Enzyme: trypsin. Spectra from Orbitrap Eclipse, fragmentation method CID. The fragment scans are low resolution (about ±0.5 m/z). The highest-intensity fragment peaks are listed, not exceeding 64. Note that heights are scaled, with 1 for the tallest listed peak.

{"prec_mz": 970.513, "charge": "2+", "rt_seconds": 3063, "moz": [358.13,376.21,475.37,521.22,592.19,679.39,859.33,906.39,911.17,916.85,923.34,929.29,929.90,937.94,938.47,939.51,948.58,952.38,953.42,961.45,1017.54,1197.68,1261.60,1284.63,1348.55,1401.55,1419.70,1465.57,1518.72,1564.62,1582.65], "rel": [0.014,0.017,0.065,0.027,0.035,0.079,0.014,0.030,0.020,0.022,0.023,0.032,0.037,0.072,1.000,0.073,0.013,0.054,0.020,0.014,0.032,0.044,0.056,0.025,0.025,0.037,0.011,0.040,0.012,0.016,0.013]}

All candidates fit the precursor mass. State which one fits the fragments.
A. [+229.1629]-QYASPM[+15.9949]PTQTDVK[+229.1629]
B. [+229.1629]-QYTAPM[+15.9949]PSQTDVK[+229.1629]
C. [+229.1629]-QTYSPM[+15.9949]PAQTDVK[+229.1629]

A: [+229.1629]-QYASPM[+15.9949]PTQTDVK[+229.1629].

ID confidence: high
Peak identities:
679.39 b4
475.37 y2
1261.60 y9
1465.57 b11
1401.55 y11-H2O
592.19 b3
1017.54 y7
906.39 b6-NH3
521.22 b2
1348.55 y10
923.34 b6
376.21 y1
1419.70 y11